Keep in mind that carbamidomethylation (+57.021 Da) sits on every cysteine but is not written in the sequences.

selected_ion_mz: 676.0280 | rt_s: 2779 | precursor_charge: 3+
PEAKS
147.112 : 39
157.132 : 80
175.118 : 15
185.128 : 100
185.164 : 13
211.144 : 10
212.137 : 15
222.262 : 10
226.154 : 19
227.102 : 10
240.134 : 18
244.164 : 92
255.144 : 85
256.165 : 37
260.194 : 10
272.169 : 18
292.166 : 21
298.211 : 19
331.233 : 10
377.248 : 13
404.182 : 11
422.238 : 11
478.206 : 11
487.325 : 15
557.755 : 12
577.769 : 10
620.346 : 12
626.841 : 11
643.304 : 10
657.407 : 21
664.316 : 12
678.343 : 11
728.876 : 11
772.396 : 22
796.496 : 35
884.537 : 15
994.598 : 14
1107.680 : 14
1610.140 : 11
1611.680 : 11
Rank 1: ALALNPGHADTHNNLGVALK
Estimated confidence: 90%
Formula: C88H144N28O27
Precursor error: -6.6 ppm
Explained intensity: 49%
Cleavages seen: 8 of 19
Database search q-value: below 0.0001
From protein: Uncharacterized protein (NITMOv2_3243, A0A0K2GFA2)
Organism: Nitrospira moscoviensis
Observed mass: 2025.062 Da
Labelled peaks:
  147.112 y1
  157.132 a2
  185.128 b2
  244.164 y5^2
  256.165 b3
  260.194 y2
  298.211 int(LAL)
  331.233 y3
  487.325 y5
  620.346 b7-17
  626.841 y12^2
  772.396 y15^2

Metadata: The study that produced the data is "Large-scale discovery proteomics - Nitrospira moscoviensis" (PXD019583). The sample was taken from Nitrospira moscoviensis. Experimental condition: run type: fraction series; strain: M-1; genome: NZ_CP011801.1; material: cells; medium: NOB mineral salts medium with nitrite; setting: membrane bioreactor, steady state; extract: soluble protein fraction, high pH reversed-phase fractionated; fraction: high pH fraction 6. Proteolytic enzyme: trypsin. Instrument = Q Exactive.